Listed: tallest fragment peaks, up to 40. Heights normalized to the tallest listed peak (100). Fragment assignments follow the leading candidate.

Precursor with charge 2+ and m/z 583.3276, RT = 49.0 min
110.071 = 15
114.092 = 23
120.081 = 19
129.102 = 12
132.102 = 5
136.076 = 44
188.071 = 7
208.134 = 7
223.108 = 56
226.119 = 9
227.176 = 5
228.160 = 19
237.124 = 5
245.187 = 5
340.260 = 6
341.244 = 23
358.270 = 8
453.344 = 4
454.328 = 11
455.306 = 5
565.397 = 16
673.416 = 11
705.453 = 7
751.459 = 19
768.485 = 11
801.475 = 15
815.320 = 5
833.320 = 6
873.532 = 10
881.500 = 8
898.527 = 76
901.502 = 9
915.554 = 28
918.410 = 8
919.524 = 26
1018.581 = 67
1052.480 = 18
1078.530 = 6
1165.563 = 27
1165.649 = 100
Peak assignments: 915.554 y7, 901.502 b7, 673.416 y5-NH3, 801.475 y6-NH3, 898.527 y7-NH3, 223.108 a2, 1165.649 precursor, 120.081 imm. F, 136.076 imm. Y
Putative peptide: SYPQLRRVF
Conf.: 0.90
Also possible: -
PTMs: none | Theoretical neutral mass: 1164.6404 Da | Explained intensity: 47% | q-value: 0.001 | Source protein: Annexin A1 (ANXA1, P04083) | Residues: 229-237 | Protein's organism: Homo sapiens | Stretches of unproven order: S1-Y2, P3-R7, V8-F9

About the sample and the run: Taxon: Homo sapiens. Conditions of this sample: material: lung tumor tissue; clinical group: non-small cell lung carcinoma; extract: MHC class I immunoprecipitation (W6/32), eluted peptides. Prep note: protease digestion skipped. Instrument | orbitrap.